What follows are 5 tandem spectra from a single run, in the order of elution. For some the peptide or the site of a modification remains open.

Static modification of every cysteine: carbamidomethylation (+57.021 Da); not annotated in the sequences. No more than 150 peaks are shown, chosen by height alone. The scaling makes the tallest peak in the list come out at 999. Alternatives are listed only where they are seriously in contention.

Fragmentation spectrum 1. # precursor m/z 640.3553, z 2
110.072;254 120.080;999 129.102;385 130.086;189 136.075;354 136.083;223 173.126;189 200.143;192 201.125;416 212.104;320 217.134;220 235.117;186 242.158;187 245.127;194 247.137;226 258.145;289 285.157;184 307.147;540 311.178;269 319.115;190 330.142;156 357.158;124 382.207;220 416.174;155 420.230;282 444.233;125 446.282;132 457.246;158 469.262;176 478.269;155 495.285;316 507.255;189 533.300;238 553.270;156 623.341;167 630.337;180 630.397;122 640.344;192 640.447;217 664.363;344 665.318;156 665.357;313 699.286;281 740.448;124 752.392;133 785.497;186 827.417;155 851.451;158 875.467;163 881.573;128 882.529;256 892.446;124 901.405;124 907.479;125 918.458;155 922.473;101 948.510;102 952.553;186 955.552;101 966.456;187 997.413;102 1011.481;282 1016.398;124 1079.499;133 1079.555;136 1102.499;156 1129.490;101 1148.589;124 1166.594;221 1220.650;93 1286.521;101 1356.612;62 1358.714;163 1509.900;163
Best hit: LSLDVEIATYR
Reliability: favoured, 65%
Other contenders: another sequence or form, outside chance, 35%
Ions assigned: 623.341 y5, 752.392 y6, 851.451 y7, 1079.555 y9, 1166.594 y10, 201.125 b2, 1148.589 y10-H2O, 173.126 a2, 640.344 precursor++, 136.075 Y immonium

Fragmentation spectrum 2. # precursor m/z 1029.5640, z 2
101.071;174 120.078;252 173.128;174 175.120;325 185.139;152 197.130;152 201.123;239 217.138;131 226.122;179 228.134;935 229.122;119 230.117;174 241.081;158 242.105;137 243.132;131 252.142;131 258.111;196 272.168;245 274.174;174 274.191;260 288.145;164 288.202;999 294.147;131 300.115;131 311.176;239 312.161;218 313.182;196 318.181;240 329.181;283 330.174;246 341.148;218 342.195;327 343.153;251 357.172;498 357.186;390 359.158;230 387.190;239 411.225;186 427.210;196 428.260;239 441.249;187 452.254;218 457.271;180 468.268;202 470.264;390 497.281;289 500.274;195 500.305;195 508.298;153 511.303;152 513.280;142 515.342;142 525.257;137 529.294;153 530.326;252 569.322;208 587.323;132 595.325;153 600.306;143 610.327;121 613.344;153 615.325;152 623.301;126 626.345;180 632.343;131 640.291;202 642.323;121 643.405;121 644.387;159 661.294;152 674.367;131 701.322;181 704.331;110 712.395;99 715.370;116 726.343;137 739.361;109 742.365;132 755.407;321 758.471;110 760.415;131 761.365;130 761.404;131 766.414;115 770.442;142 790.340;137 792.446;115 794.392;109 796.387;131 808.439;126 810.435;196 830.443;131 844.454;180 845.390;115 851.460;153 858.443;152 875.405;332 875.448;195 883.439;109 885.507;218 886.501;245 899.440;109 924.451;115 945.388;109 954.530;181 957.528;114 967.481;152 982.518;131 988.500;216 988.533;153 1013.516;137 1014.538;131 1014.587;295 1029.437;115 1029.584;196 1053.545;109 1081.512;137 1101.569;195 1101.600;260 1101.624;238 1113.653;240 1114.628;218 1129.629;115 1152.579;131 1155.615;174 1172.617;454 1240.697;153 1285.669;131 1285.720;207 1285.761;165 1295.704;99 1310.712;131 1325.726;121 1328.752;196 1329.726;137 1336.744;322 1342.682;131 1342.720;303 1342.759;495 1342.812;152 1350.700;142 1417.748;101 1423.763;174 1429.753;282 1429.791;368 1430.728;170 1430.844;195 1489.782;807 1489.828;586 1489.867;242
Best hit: VQEVIFGLALLNSSSPDLR
Reliability: secure, 98%
Other contenders: none
Modifications: none
Backbone bonds with an ion: 13 of 18
Protein match: CCR4-NOT transcription complex subunit 1 (Cnot1, Q6ZQ08)
Order not shown by the fragments: V1-Q2, V4-I5, P16-D17
Ions assigned: 175.120 y1, 288.202 y2, 500.274 y4, 761.365 y7, 875.405 y8, 988.500 y9, 1101.600 y10, 1172.617 y11, 1285.720 y12, 1342.720 y13, 1489.782 y14, 851.460 y16++, 228.134 b2, 357.172 b3, 569.322 b5, 886.501 b8, 957.528 b9, 1155.615 y11-NH3, 755.407 b7-H2O, 329.181 a3, 300.115 SPD internal, 318.181 IFG internal, 101.071 Q immonium, 120.078 F immonium

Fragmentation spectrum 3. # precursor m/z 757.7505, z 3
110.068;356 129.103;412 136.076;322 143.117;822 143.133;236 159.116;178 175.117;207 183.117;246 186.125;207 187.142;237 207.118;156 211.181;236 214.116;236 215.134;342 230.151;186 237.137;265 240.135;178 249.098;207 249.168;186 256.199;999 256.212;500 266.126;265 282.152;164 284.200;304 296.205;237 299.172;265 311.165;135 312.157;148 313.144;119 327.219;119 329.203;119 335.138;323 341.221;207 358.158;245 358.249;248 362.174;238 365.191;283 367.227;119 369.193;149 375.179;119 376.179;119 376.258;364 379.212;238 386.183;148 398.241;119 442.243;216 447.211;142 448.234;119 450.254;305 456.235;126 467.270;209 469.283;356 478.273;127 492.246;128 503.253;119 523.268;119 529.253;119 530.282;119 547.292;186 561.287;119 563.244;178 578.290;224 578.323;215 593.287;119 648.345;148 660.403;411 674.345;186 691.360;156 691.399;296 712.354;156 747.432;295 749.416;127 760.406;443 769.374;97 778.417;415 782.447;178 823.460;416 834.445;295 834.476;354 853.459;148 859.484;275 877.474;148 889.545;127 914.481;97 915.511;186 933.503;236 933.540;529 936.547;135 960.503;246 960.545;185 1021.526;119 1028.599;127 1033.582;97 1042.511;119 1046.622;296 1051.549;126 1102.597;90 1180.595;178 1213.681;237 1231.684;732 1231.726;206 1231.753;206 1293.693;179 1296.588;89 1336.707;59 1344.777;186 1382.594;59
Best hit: NVVHQLSVTLEDLYNGITKK
Reliability: secure, 99%
Other contenders: none
Modifications: none
Backbone bonds with an ion: 12 of 19
Protein match: DnaJ homolog subfamily A member 4 (Dnaja4, Q9JMC3)
Order not shown by the fragments: N1-V2, V3-H4, E11-D12, N15-I17, T18-K20
Ions assigned: 376.258 y3, 660.403 y6, 823.460 y7, 936.547 y8, 1180.595 y10, 1293.693 y11, 214.116 b2, 450.254 b4, 578.290 b5, 691.399 b6, 778.417 b7, 877.474 b8, 129.103 y1-H2O, 358.249 y3-H2O, 1033.582 y9-H2O, 561.287 b5-NH3, 760.406 b7-H2O, 859.484 b8-H2O, 960.545 b9-H2O, 186.125 a2, 358.158 LED internal, 365.191 VHQ internal, 478.273 VHQL internal, 110.068 H immonium, 136.076 Y immonium

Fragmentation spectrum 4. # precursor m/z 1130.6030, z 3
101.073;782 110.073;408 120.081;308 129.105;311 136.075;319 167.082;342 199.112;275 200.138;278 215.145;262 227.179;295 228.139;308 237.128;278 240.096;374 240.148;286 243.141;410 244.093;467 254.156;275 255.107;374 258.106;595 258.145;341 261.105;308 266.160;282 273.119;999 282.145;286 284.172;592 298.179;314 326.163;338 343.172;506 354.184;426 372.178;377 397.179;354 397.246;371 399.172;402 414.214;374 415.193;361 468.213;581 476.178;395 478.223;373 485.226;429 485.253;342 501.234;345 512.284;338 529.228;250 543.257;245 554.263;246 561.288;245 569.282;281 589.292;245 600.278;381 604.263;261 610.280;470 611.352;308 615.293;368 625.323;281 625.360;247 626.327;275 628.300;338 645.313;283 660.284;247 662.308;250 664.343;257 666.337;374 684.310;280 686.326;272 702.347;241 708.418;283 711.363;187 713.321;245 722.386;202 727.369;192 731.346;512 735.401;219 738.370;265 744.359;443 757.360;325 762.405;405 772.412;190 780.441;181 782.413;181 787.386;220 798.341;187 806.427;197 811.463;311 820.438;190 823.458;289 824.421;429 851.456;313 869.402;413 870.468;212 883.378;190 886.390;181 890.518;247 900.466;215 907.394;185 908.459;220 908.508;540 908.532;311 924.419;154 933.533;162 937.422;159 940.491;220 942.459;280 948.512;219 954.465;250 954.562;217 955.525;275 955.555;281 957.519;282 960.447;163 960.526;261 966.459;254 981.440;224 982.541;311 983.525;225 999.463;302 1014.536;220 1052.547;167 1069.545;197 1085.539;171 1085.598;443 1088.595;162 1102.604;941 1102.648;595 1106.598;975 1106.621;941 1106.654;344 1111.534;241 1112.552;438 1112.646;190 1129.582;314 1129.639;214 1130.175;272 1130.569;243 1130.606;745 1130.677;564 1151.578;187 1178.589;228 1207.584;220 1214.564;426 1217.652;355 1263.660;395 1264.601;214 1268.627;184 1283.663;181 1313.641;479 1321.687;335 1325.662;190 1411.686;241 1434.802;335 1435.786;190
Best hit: GSQVEQQELISMEQALAILSQPTPSLVLDHK
Reliability: probable, 90%
Other contenders: none
Modifications: none
Backbone bonds with an ion: 14 of 30
Protein match: ATPase family AAA domain-containing protein 2 (Atad2, Q8CDM1)
Order not shown by the fragments: G1-Q3, V4-E5, S11-I18, S20-Q21, P22-T23, S25-L26, L28-D29, H30-K31
Ions assigned: 284.172 y2, 512.284 y4, 611.352 y5, 811.463 y7, 908.532 y8, 1106.621 y10, 1321.687 y12, 1434.802 y13, 273.119 b3, 501.234 b5, 757.360 b7, 886.390 b8, 999.463 b9, 1112.552 b10, 266.160 y2-H2O, 890.518 y8-H2O, 1088.595 y10-H2O, 1217.652 y11-NH3, 255.107 b3-H2O, 354.184 b4-H2O, 397.246 PSLV internal, 476.178 SMEQ internal, 625.360 PSLVLD internal, 110.073 H immonium

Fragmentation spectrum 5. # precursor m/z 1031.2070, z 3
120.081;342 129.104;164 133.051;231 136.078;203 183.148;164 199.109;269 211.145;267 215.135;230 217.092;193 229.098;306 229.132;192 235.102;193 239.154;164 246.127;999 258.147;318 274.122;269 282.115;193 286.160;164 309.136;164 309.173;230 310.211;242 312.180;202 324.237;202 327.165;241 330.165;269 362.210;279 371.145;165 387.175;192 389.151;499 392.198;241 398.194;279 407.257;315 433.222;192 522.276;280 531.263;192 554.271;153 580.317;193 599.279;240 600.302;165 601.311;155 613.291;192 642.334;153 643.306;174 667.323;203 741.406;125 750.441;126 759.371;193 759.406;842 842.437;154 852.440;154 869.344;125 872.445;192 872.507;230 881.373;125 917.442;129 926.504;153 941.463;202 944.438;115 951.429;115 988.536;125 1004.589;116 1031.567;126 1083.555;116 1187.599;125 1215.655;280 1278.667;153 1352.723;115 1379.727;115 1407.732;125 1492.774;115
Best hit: CLDPILTIACTLAYRDPFVLPTQASQK
Reliability: probable, 90%
Other contenders: none
Modifications: only the fixed ones
Backbone bonds with an ion: 7 of 26
Protein match: 3'-5' RNA helicase YTHDC2 (Ythdc2, B2RR83)
Order not shown by the fragments: C1-L2, P4-I5, L6-I8, A9-D16, P17-L20, P21-A24, S25-K27
Ions assigned: 362.210 y3, 759.406 y7, 1215.655 y11, 1083.555 y19++, 274.122 b2, 389.151 b3, 599.279 b5, 926.504 b8, 129.104 y1-H2O, 258.147 y2-NH3, 852.440 y15-NH3++, 371.145 b3-H2O, 872.445 b15-H2O++, 246.127 a2, 310.211 VLP internal, 327.165 PTQ internal, 613.291 PTQASQ internal, 120.081 F immonium, 136.078 Y immonium

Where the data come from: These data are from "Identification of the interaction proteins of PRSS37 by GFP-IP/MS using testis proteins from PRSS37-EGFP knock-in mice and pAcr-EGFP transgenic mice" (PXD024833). Taxonomy: Mus musculus. The study seeks interaction partners of the testis serine protease PRSS37. GFP immunoprecipitations from testis lysates of PRSS37-EGFP knock-in heterozygous mice (three) were compared with those from pAcr-EGFP transgenic mice (three), which served as negative controls for nonspecific binding to anti-GFP beads. Recorded for this sample: material: testis; genotype: PRSS37-EGFP knock-in heterozygous; extract: anti-GFP immunoprecipitation. Protein cleavage by trypsin. Acquisition was done on TripleTOF 5600.